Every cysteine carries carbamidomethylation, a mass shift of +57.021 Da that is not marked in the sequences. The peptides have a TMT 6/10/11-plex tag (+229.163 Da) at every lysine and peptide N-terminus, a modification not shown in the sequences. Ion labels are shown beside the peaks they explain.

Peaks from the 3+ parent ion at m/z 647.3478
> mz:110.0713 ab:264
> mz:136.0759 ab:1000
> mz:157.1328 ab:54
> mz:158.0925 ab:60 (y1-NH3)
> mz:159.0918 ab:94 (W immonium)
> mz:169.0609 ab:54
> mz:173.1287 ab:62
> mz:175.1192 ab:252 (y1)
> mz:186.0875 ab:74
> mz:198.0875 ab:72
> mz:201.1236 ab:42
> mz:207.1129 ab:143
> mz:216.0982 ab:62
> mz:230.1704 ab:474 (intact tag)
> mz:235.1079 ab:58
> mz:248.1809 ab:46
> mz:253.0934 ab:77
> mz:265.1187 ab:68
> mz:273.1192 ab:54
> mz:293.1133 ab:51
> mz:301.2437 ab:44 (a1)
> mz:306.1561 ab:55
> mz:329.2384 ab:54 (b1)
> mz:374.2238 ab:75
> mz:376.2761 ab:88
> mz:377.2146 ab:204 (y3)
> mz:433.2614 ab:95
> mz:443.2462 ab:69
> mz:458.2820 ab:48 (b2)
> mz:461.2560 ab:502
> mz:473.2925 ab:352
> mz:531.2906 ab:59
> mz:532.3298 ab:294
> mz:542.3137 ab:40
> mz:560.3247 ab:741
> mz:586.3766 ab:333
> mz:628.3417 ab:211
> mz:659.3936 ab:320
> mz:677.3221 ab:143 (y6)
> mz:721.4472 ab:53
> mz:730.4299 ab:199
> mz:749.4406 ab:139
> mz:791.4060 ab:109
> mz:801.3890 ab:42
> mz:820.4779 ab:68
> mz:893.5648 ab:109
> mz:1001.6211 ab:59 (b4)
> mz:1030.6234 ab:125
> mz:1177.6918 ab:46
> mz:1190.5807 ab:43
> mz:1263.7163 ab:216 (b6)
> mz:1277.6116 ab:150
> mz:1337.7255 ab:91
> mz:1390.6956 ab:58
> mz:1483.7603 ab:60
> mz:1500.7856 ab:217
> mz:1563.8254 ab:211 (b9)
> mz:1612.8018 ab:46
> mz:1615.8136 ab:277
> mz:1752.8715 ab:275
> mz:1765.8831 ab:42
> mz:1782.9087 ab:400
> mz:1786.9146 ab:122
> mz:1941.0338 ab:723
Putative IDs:
  VEWKFDQGDTTR: 0.90
Mods: only the fixed ones | Elemental formula: C81[13C]8H136N20[15N]2O26 | Calculated mass: 1939.0205 Da | Precursor mass error: +0.5 ppm | Matched intensity: 17% | Backbone bonds with an ion: 6 of 11 | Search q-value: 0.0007 | Species: Homo sapiens | Precursor neutral mass: 1939.022 Da

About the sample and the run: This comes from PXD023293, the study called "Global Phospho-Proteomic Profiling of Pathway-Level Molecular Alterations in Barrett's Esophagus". The sample is from Homo sapiens. Recorded for this sample: material: esophageal biopsy; multiplexed: Barrett's esophagus, paired adjacent normal and non-Barrett's control biopsies. The protease used was trypsin. What were the spectra measured on? Q Exactive HF-X. Where isotope peaks gave a fragment's charge, it was converted to its singly charged m/z.